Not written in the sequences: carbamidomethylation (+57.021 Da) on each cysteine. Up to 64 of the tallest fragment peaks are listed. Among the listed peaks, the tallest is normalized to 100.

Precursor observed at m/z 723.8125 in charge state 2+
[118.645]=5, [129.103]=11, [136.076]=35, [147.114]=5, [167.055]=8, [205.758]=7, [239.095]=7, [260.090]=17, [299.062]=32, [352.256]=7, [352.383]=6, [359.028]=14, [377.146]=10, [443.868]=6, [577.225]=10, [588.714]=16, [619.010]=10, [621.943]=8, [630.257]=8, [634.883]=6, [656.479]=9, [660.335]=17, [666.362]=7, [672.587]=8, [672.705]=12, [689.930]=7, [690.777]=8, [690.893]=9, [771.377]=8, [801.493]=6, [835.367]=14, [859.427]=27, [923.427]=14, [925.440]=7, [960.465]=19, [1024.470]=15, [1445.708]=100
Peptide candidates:
1) GDSYTAQGGTNTM[Oxidation]K	probable, 90%
Mods: oxidation on M13 | Calculated mass: 1445.6093 Da | Share of listed intensity explained: 32% | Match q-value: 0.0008 | Precursor neutral mass: 1445.610 Da
Interpreted peaks:
* 147.11 = y1
* 923.43 = y9
* 1024.47 = y10
* 260.09 = b3
* 129.10 = y1-H2O
* 660.34 = y7-CH4SO
* 835.37 = y8-NH3
* 859.43 = y9-CH4SO
* 577.23 = b6-H2O
* 136.08 = imm. Y

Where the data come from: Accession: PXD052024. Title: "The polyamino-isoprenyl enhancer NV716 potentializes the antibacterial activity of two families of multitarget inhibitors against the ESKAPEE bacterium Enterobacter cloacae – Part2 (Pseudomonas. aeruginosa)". Sample species: Pseudomonas aeruginosa BWHPSA046. Sample conditions: strain: PAO1; material: total cell lysate; extract: streptavidin enrichment of desthiobiotin-clicked proteins. The proteins underwent trypsin digestion. Measured on Q Exactive Plus. Fragments with a clear isotope pattern were recalculated as singly charged ions.